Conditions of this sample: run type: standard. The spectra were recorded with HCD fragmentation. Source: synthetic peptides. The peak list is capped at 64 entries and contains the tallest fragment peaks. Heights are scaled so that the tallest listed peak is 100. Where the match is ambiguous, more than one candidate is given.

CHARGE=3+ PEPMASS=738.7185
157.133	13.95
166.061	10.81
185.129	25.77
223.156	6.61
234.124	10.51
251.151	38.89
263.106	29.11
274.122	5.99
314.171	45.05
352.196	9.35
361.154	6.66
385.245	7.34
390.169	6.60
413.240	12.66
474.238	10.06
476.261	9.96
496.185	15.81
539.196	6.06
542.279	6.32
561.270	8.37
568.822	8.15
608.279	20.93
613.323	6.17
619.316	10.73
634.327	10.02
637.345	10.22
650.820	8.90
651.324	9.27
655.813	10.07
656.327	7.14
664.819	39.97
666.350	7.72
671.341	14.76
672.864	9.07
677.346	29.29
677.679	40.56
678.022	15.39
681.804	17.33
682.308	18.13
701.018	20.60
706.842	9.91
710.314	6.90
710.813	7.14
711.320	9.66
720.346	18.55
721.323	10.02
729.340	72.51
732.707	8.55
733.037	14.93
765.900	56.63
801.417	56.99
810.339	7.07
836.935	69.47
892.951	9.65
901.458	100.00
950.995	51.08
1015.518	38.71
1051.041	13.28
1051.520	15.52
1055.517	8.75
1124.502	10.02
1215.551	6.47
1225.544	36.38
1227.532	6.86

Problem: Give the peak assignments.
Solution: 157.133 = a2, 185.129 = b2, 223.156 = internal-HL-CO, 251.151 = internal-HL, 314.171 = b3, 385.245 = a4, 413.240 = b4, 542.279 = b5, 568.822 = y9^2, 613.323 = b6, 634.327 = y17^3, 637.345 = y10^2, 666.350 = b7-H2O, 672.864 = y11^2, 677.346 = y18^3, 677.679 = y18^3 13C, 732.707 = precursor-H2O^3, 733.037 = precursor-NH3^3, 765.900 = y13^2, 801.417 = y14^2, 836.935 = y15^2, 892.951 = y16-NH3^2, 901.458 = y16^2, 950.995 = y17^2, 1015.518 = y18^2, 1051.041 = y19^2

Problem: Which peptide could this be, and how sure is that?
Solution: LAEVEAAGEAHGQRLQEHLR (secure)